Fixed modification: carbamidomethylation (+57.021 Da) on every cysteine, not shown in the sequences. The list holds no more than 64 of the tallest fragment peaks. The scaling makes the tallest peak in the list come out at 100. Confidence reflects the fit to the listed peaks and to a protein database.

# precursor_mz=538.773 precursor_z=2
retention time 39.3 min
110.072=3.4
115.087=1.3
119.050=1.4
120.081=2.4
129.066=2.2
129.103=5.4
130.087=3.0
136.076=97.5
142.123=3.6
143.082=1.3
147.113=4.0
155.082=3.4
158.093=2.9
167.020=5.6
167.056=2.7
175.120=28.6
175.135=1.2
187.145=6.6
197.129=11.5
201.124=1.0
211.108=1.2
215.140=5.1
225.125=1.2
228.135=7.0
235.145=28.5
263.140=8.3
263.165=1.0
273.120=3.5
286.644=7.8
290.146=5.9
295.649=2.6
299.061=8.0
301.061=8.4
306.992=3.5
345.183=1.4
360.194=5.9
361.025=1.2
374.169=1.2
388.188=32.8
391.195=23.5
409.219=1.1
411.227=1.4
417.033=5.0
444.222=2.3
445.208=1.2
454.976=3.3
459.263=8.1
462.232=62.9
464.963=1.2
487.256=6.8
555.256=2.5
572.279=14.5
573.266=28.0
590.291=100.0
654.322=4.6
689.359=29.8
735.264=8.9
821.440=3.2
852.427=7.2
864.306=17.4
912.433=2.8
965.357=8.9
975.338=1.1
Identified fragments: y1 +R (175.120), y2 +D (290.146), y3 +T (391.195), y4 +A (462.232), y5 +Q (590.291), y5^2 (295.649), y6 +V (689.359), y6^2 (345.183), y7 +Y (852.427), b2 +(pyro)-QI (225.125), b3 +Y (388.188), b4 +V (487.256), y1-17 (158.093), y2-17 (273.120), y3-17 (374.169), y4-18 (444.222), y4-17 (445.208), y5-18 (572.279), y5-17 (573.266), y5-18^2 (286.644), a2 (197.129), a3 (360.194), a4 (459.263), internal VQ (228.135), internal YV-28 (235.145), internal YV (263.140), Y immonium (136.076)
Putative IDs: {"(pyro)-QIYVQATDR": 0.99}
Formula: C47H73N13O16; Protein match: Protocadherin alpha-C2 (PCDHAC2, Q9Y5I4); Residues: 332-340; Measured neutral mass: 1075.531 Da

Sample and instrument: Derived from Homo sapiens. Fragmentation method: HCD.